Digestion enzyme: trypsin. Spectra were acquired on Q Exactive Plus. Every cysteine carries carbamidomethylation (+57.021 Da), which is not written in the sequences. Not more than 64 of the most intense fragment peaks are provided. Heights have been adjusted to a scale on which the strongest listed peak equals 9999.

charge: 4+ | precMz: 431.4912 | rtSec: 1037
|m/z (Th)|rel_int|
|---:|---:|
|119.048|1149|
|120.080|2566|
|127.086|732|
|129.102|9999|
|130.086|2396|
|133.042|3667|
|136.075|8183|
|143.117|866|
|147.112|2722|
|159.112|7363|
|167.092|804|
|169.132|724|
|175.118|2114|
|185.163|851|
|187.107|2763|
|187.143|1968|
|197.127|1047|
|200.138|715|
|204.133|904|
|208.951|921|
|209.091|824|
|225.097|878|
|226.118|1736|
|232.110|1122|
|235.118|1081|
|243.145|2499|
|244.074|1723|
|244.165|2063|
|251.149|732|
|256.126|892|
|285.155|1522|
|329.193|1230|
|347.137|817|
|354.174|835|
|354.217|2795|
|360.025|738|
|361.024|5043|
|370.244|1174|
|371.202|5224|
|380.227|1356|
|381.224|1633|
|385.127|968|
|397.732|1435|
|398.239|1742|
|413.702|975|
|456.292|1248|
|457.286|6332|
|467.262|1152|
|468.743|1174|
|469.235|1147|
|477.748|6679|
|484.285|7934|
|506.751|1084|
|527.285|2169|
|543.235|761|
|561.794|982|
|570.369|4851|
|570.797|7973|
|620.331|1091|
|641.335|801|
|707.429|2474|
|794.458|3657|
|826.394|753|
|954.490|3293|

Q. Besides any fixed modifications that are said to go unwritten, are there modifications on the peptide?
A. The answer is no.

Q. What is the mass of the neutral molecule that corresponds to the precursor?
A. Result 1721.936 Da; calc: (m/z − 1.00728) × 4.

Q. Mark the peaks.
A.
147.112,y1
244.165,y2
457.286,y4
570.369,y5
707.429,y6
354.217,y6^2
794.458,y7
397.732,y7^2
954.490,y8
477.748,y8^2
527.285,y9^2
570.797,y10^2
620.331,y11^2
243.145,b2
371.202,b4
484.285,b5
129.102,y1-H2O
130.086,y1-NH3
468.743,y8-H2O^2
469.235,y8-NH3^2
561.794,y10-H2O^2
226.118,b2-NH3
354.174,b4-NH3
467.262,b5-NH3
456.292,a5
159.112,int VS-CO
187.107,int VS
225.097,int SH
251.149,int HL
347.137,int SVC
370.244,int KGAI
385.127,int CSH
133.042,Imm-C(cam)

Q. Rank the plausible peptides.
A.
  NKGAIVSVCSHLGRPK - 0.99